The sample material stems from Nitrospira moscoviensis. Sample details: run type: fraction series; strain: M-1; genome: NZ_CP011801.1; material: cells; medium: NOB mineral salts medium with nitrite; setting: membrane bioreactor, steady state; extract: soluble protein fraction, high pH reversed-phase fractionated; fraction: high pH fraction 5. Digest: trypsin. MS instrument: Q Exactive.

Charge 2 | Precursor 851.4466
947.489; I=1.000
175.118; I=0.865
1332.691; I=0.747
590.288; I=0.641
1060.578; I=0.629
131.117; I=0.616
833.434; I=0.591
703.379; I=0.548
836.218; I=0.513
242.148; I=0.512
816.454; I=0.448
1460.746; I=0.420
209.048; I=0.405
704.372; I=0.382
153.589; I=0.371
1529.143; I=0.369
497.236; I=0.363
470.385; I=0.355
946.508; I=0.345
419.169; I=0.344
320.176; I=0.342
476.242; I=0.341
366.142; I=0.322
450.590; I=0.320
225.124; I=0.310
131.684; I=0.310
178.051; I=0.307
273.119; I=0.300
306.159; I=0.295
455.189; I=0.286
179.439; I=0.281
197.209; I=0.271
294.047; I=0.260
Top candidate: LQQGSQLMILNATER (near certain)
Calculated monoisotopic mass: 1700.8880 Da
Precursor error: -5.5 ppm
Bond coverage: 9 of 14
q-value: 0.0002
Source protein: Lipoprotein (NITMOv2_2123, A0A0K2GC59)
Taxon: Nitrospira moscoviensis
Neutral mass: 1700.879 Da
Order taken from the database: L1-Q2, G4-Q6, A12-E14
Identified fragments:
| m/z | ion |
|---|---|
| 947.49 | y8 |
| 175.12 | y1 |
| 1332.69 | y12 |
| 590.29 | y5 |
| 1060.58 | y9 |
| 703.38 | y6 |
| 242.15 | b2 |
| 816.45 | y7 |
| 1460.75 | y13 |
| 497.24 | b5-NH3 |
| 476.24 | y4 |
| 225.12 | b2-NH3 |
| 273.12 | int. QGS |